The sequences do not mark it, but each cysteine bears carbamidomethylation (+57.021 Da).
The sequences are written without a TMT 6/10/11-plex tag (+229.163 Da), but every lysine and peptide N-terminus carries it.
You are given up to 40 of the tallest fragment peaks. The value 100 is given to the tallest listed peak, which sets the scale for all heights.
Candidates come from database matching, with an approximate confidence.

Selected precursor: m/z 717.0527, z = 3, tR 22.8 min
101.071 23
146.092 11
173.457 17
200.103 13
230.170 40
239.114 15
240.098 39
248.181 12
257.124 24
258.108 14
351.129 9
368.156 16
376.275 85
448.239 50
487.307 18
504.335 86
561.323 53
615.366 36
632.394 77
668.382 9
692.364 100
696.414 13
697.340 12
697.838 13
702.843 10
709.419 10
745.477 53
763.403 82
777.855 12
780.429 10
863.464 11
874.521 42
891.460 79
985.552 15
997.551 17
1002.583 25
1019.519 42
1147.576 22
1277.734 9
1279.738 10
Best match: W[Dioxidation]LMAQQQQELQQK (confidence 90%)
Modifications: dioxidation on W1
Molecular formula: C88[13C]8H155N23[15N]2O28S
Error: -1.9 ppm
Share of listed intensity explained: 83%
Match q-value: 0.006
Precursor neutral mass: 2148.136 Da
Residues whose order the peaks leave open: none
Fragment annotation: y1 376.28; y2 504.34; y3 632.39; y4 745.48; y5 874.52; y6 1002.58; b1 448.24; b2 561.32; b3 692.36; b4 763.40; b5 891.46; b6 1019.52; b7 1147.58; y2-NH3 487.31; y3-NH3 615.37; y6-NH3 985.55; a5 863.46; int(AQ) 200.10; int(QE-H2O) 240.10; int(QQ) 257.12; int(QE) 258.11; Q immonium 101.07; tag ion 230.17

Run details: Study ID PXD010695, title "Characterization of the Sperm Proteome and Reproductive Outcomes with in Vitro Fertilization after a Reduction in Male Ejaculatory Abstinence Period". Organism: Homo sapiens. The sample: material: sperm from semen; clinical group: normal. Enzyme: trypsin. How were the spectra acquired? On Orbitrap Fusion, using HCD.